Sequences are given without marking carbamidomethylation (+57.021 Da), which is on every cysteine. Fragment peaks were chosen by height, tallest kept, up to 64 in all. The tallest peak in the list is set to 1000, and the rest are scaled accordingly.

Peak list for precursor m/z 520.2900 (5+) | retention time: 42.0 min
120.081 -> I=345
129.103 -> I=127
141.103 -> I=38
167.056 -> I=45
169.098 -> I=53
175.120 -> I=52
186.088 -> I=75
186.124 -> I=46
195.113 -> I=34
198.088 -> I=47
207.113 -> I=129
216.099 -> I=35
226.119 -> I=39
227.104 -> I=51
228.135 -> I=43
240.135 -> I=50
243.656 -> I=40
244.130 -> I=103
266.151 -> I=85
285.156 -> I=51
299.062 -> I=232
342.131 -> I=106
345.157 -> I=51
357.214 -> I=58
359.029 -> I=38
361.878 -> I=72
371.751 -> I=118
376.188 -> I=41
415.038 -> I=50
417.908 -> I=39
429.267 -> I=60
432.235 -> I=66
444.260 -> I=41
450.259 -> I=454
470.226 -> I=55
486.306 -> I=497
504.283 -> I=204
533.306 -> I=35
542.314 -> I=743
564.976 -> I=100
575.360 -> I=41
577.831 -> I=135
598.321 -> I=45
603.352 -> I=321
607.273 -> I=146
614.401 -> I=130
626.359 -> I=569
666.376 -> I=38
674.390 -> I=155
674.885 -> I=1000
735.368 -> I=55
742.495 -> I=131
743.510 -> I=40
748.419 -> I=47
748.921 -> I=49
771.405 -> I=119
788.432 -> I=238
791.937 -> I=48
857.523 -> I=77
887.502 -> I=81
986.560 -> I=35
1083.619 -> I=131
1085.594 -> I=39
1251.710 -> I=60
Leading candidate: KDLFVANVQSFPPAPEDKKPLTR - 99%
Mods: none
Formula: C119H189N31O34
Calculated monoisotopic mass: 2596.4013 Da
Matched intensity: 87%
Cleavages seen: 19 of 22
Taxon: Homo sapiens
Identified fragments:
120.081 -> I=345 (imm(F))
129.103 -> I=127 (?)
141.103 -> I=38 (int(PA-CO))
167.056 -> I=45 (?)
169.098 -> I=53 (int(PA))
175.120 -> I=52 (y1)
186.088 -> I=75 (int(AN))
186.124 -> I=46 (y3-H2O 2+)
195.113 -> I=34 (int(PP))
198.088 -> I=47 (int(QS-H2O))
207.113 -> I=129 (?)
216.099 -> I=35 (int(QS))
226.119 -> I=39 (b2-H2O)
227.104 -> I=51 (b2-NH3)
228.135 -> I=43 (int(VQ))
240.135 -> I=50 (?)
243.656 -> I=40 (y4 2+)
244.130 -> I=103 (b2)
266.151 -> I=85 (int(PPA))
285.156 -> I=51 (int(VAN))
299.062 -> I=232 (?)
342.131 -> I=106 (int(PED))
345.157 -> I=51 (?)
357.214 -> I=58 (b3)
359.029 -> I=38 (?)
361.878 -> I=72 (y9 3+)
371.751 -> I=118 (y6 2+)
376.188 -> I=41 (int(DLF))
415.038 -> I=50 (?)
417.908 -> I=39 (y11 3+)
429.267 -> I=60 (y7 2+)
432.235 -> I=66 (?)
444.260 -> I=41 (?)
450.259 -> I=454 (y12 3+)
470.226 -> I=55 (int(PEDK))
486.306 -> I=497 (y4)
504.283 -> I=204 (b4)
533.306 -> I=35 (y9-H2O 2+)
542.314 -> I=743 (y9 2+)
564.976 -> I=100 (?)
575.360 -> I=41 (a5)
577.831 -> I=135 (y10 2+)
598.321 -> I=45 (int(PEDKK))
603.352 -> I=321 (b5)
607.273 -> I=146 (int(PPAPED))
614.401 -> I=130 (y5)
626.359 -> I=569 (y11 2+)
666.376 -> I=38 (y12-NH3 2+)
674.390 -> I=155 (b6)
674.885 -> I=1000 (y12 2+)
735.368 -> I=55 (?)
742.495 -> I=131 (y6)
743.510 -> I=40 (?)
748.419 -> I=47 (y13 2+)
748.921 -> I=49 (y13 2+ iso1)
771.405 -> I=119 (b7-NH3)
788.432 -> I=238 (b7)
791.937 -> I=48 (y14 2+)
857.523 -> I=77 (y7)
887.502 -> I=81 (b8)
986.560 -> I=35 (y8)
1083.619 -> I=131 (y9)
1085.594 -> I=39 (?)
1251.710 -> I=60 (y11)

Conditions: Sample from Homo sapiens. Digestion of the proteins employed trypsin. The spectra were recorded with HCD fragmentation.